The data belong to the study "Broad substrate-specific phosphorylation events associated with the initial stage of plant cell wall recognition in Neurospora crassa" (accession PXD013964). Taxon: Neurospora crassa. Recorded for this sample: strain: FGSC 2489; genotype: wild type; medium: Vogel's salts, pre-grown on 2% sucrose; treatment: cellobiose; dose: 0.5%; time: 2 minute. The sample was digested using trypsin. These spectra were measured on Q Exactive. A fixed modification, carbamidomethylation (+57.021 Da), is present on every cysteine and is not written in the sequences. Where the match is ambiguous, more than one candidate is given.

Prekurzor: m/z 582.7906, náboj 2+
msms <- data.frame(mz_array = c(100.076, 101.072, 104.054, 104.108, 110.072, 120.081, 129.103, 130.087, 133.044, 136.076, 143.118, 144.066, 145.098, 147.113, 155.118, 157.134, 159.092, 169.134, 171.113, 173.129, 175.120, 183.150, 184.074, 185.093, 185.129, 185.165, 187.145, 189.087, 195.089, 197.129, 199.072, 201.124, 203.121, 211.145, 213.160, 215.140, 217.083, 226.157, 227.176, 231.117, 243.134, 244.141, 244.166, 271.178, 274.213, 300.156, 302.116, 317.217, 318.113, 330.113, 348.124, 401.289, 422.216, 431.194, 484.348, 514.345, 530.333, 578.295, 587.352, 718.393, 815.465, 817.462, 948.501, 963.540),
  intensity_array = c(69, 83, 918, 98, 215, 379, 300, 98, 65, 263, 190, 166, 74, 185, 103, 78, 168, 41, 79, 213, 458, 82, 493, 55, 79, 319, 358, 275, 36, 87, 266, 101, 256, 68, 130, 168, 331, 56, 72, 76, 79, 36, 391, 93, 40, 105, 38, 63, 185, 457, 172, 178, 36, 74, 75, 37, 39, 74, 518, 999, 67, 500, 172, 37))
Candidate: DTMVMGELIR
Certainty: confident, 99%
Chemical formula: C48H85N13O16S2
Calculated monoisotopic mass: 1163.5679 Da
Intensity explained: 53%
From protein: Ergothioneine biosynthesis protein 1 (egt-1, Q7RX33)
Protein positions: 298-307
Protein's organism: Neurospora crassa
Measured neutral mass: 1163.567 Da
Order taken from the database: D1-T2
Ions assigned: 718.393 y6, 104.054 Imm-M, 587.352 y5, 817.462 y7, 175.120 y1, 330.113 b3-18, 217.083 b2, 189.087 a2, 199.072 b2-18, 203.121 int. MV-28, 318.113 int. MGE, 401.289 y3, 948.501 y8, 348.124 b3, 215.140 int. EL-28, 300.156 int. GEL, 271.178 y2-17, 243.134 int. EL, 231.117 int. MV, 227.176 int. LI, 530.333 y4